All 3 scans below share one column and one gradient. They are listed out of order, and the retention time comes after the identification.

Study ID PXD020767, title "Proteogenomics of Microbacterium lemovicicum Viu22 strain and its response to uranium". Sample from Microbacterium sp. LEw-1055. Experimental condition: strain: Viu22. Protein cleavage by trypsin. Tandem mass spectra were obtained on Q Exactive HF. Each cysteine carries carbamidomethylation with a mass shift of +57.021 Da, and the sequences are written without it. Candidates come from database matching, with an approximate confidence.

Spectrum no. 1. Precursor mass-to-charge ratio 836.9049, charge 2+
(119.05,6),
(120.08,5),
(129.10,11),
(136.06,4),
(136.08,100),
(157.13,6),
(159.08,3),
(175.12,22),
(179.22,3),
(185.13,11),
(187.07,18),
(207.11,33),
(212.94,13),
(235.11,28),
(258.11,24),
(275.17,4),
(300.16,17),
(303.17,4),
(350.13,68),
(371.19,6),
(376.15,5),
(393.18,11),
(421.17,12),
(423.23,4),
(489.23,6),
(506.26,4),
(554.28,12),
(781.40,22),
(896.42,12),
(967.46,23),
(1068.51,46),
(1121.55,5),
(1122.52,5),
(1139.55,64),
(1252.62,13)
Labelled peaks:
y1 175.12
y3 423.23
y4 554.28
y6 781.40
y7 896.42
y8 967.46
y9 1068.51
y10 1139.55
y11 1252.62
b2 235.11
b3 350.13
b4 421.17
y10-H2O 1121.55
y10-NH3 1122.52
a2 207.11
a4 393.18
internal-AL-CO 157.13
internal-AD-CO 159.08
internal-AL 185.13
internal-AD 187.07
internal-ADA 258.11
internal-DAL 300.16
internal-ADAL 371.19
Imm-F 120.08
Imm-Y 136.08
First choice: YADALATADNIMTFR - 99%
Retention time: 97.3 min

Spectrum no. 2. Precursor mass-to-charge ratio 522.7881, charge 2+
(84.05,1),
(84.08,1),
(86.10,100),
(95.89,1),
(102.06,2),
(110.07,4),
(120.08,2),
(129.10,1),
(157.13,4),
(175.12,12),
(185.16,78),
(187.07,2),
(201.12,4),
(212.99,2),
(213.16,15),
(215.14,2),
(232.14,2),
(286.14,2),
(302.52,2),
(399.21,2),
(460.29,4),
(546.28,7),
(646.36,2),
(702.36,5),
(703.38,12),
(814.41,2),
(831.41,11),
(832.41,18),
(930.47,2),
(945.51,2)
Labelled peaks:
y1 175.12
y4 460.29
y6 646.36
y7 703.38
y8 832.41
y9 945.51
b2 213.16
y8-H2O 814.41
a2 185.16
internal-EG 187.07
internal-TL 215.14
Imm-E-H2O 84.05
Imm-L/I 86.10
Imm-E 102.06
First choice: VIEGGETLAR - 99%
Retention time: 32.1 min

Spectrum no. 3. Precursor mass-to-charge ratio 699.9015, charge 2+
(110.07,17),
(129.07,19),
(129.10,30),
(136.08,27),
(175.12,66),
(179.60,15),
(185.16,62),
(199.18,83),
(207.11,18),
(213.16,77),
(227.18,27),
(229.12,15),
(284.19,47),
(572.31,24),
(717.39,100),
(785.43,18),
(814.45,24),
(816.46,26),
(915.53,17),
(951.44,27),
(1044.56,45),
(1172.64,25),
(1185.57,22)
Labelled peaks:
y1 175.12
y7 717.39
y8 816.46
y9 915.53
y10 1044.56
y12 1172.64
b2 227.18
b3 284.19
a2 199.18
internal-GA 129.07
internal-EV 229.12
First choice: LLGAEVVPVTTGSR - 99%
Retention time: 66.6 min